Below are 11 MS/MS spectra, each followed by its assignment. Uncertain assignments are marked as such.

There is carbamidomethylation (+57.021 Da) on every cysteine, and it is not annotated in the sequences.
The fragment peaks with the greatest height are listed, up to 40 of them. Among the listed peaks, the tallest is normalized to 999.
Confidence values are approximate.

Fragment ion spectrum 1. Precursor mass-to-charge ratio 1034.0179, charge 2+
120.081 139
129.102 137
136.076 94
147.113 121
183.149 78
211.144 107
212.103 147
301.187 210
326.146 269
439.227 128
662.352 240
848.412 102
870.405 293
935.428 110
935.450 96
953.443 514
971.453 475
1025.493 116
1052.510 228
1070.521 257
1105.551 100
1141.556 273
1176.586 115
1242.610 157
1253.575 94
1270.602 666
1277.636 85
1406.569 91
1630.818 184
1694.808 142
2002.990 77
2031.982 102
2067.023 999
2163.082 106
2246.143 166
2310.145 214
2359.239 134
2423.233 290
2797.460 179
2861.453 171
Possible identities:
- FGTPRVLINDGGMHFYNK selected as M+1, probability 0.30
- LPIDTFETVM(ox)QLAVEGCK, probability 0.10
The fragments do not clearly separate these candidates.
Fragment ions, taking the likeliest candidate:
* 120.081 = immonium F
* 129.102 = y1-H2O
* 136.076 = immonium Y
* 147.113 = y1
* 953.443 = y8

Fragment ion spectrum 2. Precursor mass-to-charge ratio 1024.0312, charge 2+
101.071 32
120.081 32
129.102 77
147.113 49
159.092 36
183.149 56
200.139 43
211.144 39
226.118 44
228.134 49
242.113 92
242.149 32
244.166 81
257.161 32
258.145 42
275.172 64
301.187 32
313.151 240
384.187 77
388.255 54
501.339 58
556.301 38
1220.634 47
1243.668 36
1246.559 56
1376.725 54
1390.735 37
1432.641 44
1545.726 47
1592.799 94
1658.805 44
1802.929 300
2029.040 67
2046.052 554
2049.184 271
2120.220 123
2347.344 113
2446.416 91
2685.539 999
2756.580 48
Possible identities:
- DKPLSDFEDAQWLLIQK selected as M+1, probability 0.99
Share of listed intensity explained: 40%
Fragment ions:
* 101.071 = immonium Q
* 120.081 = immonium F
* 129.102 = y1-H2O
* 147.113 = y1
* 159.092 = immonium W
* 226.118 = b2-H2O
* 257.161 = y2-H2O
* 258.145 = y2-NH3
* 275.172 = y2
* 388.255 = y3
* 501.339 = y4
* 1243.668 = y10
* 1246.559 = b11
* 1390.735 = y11
* 1432.641 = b12
* 1545.726 = b13
* 1592.799 = y13
* 1658.805 = b14
* 1802.929 = y15
* 2046.052 = p

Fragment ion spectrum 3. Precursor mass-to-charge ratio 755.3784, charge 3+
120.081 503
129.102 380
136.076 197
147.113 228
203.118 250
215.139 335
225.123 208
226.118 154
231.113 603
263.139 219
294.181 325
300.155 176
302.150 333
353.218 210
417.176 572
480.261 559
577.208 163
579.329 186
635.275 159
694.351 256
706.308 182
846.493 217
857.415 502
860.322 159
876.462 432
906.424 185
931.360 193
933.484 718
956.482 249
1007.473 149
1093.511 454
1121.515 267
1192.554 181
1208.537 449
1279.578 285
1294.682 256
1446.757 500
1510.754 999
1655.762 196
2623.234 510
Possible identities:
- VYLFGCTEPQLVYFQGQSK, probability 0.90
Share of listed intensity explained: 21%
Fragment ions:
* 120.081 = immonium F
* 129.102 = y1-H2O
* 136.076 = immonium Y
* 147.113 = y1
* 263.139 = b2
* 694.351 = y6
* 857.415 = y7
* 956.482 = y8
* 1294.682 = y11

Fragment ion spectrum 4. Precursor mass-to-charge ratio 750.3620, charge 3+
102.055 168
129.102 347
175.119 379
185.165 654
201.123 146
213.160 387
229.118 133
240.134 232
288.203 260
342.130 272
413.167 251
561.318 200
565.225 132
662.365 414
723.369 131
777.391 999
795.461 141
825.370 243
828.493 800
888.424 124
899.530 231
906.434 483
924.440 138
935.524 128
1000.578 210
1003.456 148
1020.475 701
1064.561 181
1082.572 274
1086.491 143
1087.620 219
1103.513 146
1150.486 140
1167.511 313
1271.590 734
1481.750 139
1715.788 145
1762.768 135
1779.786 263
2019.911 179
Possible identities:
- VLEKPLDGTEM(ox)NEDTCILR, probability 0.75
Fragment ions:
* 102.055 = immonium E
* 175.119 = y1
* 185.165 = a2
* 201.123 = internal-LD-CO
* 213.160 = b2
* 229.118 = internal-LD
* 288.203 = y2
* 561.318 = y4
* 662.365 = y5
* 777.391 = y6
* 795.461 = b7
* 888.424 = y7-H2O
* 906.434 = y7
* 935.524 = b9-H2O
* 1003.456 = y8-NH3
* 1020.475 = y8
* 1064.561 = b10-H2O
* 1082.572 = b10
* 1103.513 = y9-CH4SO
* 1150.486 = y9-NH3
* 1167.511 = y9
* 1715.788 = y15-CH4SO
* 1762.768 = y15-NH3
* 1779.786 = y15
* 2019.911 = y17-NH3

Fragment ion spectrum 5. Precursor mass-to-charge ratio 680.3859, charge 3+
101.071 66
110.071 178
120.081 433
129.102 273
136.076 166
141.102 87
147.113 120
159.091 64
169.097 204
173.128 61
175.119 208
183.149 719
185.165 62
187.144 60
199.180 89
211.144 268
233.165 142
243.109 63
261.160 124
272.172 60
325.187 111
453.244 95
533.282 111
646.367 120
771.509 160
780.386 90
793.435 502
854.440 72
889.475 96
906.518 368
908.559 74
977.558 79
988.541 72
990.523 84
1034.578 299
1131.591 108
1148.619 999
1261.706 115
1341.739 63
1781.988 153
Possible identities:
- KQLQQEFLDHGVLTLLR selected as M+1, probability 0.70
Fragment ions:
* 101.071 = immonium Q
* 110.071 = immonium H
* 120.081 = b2-H2O 2+
* 175.119 = y1
* 771.509 = y7
* 908.559 = y8
* 1781.988 = y15

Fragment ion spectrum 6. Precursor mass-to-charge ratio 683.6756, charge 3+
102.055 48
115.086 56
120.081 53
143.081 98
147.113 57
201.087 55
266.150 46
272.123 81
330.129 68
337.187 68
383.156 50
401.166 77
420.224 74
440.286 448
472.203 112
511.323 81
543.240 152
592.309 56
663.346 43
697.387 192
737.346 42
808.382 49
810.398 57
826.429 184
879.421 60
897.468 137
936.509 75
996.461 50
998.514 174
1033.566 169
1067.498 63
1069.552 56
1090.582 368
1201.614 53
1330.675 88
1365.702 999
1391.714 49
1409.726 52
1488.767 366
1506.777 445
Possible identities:
- AAEEAAPPAAAATAEP(ox)AEAPVK, probability 0.20
- AAEEAAPPAAAATAEPAEAP(ox)VK, probability 0.15
Same sequence; the site is what is uncertain.
Fragment ions, taking the likeliest candidate:
* 102.055 = immonium E
* 115.086 = a2
* 143.081 = b2
* 147.113 = y1
* 266.150 = internal-APP
* 272.123 = b3
* 330.129 = internal-AEE
* 337.187 = internal-AAPP
* 383.156 = b4-H2O
* 401.166 = b4
* 472.203 = b5
* 543.240 = b6
* 737.346 = b8
* 808.382 = b9
* 879.421 = b10
* 1391.714 = y15-H2O
* 1409.726 = y15
* 1488.767 = y16-H2O
* 1506.777 = y16

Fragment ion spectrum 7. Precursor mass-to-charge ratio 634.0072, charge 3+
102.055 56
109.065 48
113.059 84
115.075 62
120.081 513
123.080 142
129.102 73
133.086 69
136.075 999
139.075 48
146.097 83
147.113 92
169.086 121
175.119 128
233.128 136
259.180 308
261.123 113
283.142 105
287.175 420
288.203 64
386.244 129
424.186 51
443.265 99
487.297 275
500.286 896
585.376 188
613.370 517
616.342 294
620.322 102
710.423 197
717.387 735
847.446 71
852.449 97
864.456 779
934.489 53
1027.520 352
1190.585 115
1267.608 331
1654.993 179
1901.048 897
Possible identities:
- (+26)-IFVGGLPYYFTEAQIR, probability 0.90
Share of listed intensity explained: 73%
Fragment ions:
* 102.055 = immonium E
* 120.081 = immonium F
* 136.075 = immonium Y
* 175.119 = y1
* 233.128 = internal-PY-CO
* 259.180 = a2
* 261.123 = internal-PY
* 287.175 = b2
* 288.203 = y2
* 386.244 = b3
* 424.186 = internal-PYY
* 443.265 = b4
* 487.297 = y4
* 500.286 = b5
* 585.376 = a6
* 613.370 = b6
* 616.342 = y5
* 710.423 = b7
* 717.387 = y6
* 864.456 = y7
* 1027.520 = y8
* 1190.585 = y9

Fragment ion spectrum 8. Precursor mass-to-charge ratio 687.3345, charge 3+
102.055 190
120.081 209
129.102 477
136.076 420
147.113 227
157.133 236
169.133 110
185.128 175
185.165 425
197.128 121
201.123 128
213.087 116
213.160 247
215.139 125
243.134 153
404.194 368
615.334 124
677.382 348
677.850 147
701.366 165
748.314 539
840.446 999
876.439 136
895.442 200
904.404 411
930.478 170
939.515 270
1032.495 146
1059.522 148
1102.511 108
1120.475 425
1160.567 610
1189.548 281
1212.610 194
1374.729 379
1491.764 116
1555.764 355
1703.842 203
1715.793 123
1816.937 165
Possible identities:
- VPFCPM(ox)VGSEVYSSEVKK selected as M+1, probability 0.95
Share of listed intensity explained: 53%
Fragment ions:
* 102.055 = immonium E
* 120.081 = immonium F
* 129.102 = y1-H2O
* 136.076 = immonium Y
* 147.113 = y1
* 169.133 = a2
* 197.128 = b2
* 677.382 = y6
* 748.314 = b6
* 840.446 = y7
* 904.404 = b8
* 939.515 = y8
* 1120.475 = b10
* 1212.610 = y11
* 1491.764 = y14-CH4SO
* 1555.764 = y14
* 1715.793 = y15

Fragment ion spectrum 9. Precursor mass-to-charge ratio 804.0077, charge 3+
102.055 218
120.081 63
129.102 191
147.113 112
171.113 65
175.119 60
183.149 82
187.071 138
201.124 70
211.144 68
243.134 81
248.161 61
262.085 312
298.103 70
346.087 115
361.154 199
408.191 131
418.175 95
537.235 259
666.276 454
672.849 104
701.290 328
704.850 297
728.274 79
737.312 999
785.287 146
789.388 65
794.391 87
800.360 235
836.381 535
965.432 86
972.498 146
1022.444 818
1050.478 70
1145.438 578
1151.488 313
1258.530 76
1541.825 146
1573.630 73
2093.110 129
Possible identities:
- NM(ox)VGPGEVDDDLEGEVAEECTK selected as M+1, probability 0.99
Share of listed intensity explained: 79%
Fragment ions:
* 102.055 = immonium E
* 129.102 = y1-H2O
* 147.113 = y1
* 171.113 = internal-VA
* 187.071 = internal-GE
* 243.134 = internal-LE
* 248.161 = y2
* 262.085 = b2
* 346.087 = internal-DDD
* 361.154 = b3
* 408.191 = y3
* 418.175 = b4
* 537.235 = y4
* 666.276 = y5
* 701.290 = b7
* 737.312 = y6
* 800.360 = b8
* 836.381 = y7
* 965.432 = y8
* 1022.444 = y9
* 1145.438 = b11
* 1151.488 = y10
* 1258.530 = b12
* 1573.630 = b15

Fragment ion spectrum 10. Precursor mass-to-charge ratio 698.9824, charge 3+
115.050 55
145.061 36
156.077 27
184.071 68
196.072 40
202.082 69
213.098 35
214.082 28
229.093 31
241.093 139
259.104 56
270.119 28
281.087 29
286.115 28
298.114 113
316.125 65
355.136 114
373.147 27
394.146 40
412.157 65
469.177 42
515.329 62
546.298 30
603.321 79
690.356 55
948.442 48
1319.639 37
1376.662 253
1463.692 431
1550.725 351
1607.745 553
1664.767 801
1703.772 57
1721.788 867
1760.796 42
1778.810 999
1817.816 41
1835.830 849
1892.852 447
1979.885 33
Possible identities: unassigned

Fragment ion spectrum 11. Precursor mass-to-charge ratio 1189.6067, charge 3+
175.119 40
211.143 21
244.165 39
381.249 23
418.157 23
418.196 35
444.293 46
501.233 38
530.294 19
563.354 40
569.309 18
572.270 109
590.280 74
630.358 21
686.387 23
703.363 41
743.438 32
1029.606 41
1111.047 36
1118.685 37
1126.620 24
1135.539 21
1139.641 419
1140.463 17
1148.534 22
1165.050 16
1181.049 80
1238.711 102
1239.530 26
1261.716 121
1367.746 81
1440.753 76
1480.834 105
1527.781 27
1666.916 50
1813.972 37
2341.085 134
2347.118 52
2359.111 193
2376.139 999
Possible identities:
- FLKSQPEVEKWACM(ox)FGELEVPAEVIADGVLR selected as M+3, probability 0.75
- FLKSQPEVEKW(ox)ACMFGELEVPAEVIADGVLR selected as M+3, probability 0.15
Same sequence; the site is what is uncertain.
Fragment ions, taking the likeliest candidate:
* 175.119 = y1
* 418.157 = internal-WAC
* 444.293 = y4
* 630.358 = y6
* 743.438 = y7
* 1139.641 = y11
* 1238.711 = y12
* 1367.746 = y13
* 1480.834 = y14
* 1666.916 = y16
* 1813.972 = y17

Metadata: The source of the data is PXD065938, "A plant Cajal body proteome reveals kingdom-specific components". Sample source (organism): Nicotiana benthamiana. The digest was prepared with trypsin. Fragment m/z values are singly charged equivalents where a charge could be assigned, and as recorded otherwise.